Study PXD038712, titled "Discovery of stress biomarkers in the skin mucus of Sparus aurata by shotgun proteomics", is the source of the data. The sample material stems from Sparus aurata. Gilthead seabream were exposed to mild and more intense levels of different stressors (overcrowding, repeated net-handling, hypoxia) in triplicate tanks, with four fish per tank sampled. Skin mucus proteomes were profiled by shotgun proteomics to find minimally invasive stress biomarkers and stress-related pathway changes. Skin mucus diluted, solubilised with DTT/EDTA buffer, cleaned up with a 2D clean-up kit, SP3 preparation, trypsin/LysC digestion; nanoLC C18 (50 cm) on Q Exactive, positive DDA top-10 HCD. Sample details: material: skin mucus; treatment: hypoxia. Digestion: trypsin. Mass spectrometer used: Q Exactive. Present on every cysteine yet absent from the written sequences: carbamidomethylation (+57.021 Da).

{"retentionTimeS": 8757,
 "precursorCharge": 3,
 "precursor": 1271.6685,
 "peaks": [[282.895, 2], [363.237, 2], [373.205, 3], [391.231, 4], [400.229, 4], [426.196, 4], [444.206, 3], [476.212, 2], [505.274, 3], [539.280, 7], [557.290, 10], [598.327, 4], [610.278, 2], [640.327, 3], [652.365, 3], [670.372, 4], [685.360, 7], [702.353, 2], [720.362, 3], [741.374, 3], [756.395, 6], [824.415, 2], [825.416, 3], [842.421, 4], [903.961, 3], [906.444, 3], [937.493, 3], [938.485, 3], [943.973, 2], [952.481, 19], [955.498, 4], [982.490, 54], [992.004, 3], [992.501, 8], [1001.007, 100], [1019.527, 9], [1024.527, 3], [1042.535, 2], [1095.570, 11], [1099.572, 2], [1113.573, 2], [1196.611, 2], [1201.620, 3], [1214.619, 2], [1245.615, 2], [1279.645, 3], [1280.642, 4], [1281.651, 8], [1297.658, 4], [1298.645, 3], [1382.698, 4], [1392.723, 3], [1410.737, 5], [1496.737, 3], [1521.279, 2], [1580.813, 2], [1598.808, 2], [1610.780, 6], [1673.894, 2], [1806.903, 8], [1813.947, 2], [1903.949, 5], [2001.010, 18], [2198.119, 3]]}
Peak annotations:
1001.007: y18 2+
982.490: y9
952.481: y17 2+
2001.010: y18
1095.570: y10
557.290: b5
992.501: y18-NH3 2+
1806.903: y16
1281.651: y11
685.360: y6
539.280: b5-H2O
756.395: y7
1610.780: y14
1903.949: y17
1410.737: b14-H2O
1382.698: y12
598.327: y5
391.231: int(PVPP)
670.372: b6
1297.658: b13-H2O
400.229: y3
955.498: b9
426.196: b4-H2O
842.421: b8
652.365: b6-H2O
938.485: b9-NH3
1496.737: y13
937.493: b9-H2O
373.205: int(ISAT)
903.961: y16 2+
1298.645: b13-NH3
444.206: b4
992.004: y18-H2O 2+
505.274: int(PPPVN)
1024.527: b10-H2O
1113.573: b11
1214.619: b12
1042.535: b10
1598.808: b16-H2O
943.973: y17-NH3 2+
1196.611: b12-H2O
824.415: b8-H2O
Assignment: ESLNIIGDISATTISTPVPPPVNNTWIPEASPTPQR - 90%
Molecular formula: C169H270N44O56
Theoretical neutral mass: 3811.9632 Da
Precursor mass error: +5.4 ppm
Explained intensity: 85%
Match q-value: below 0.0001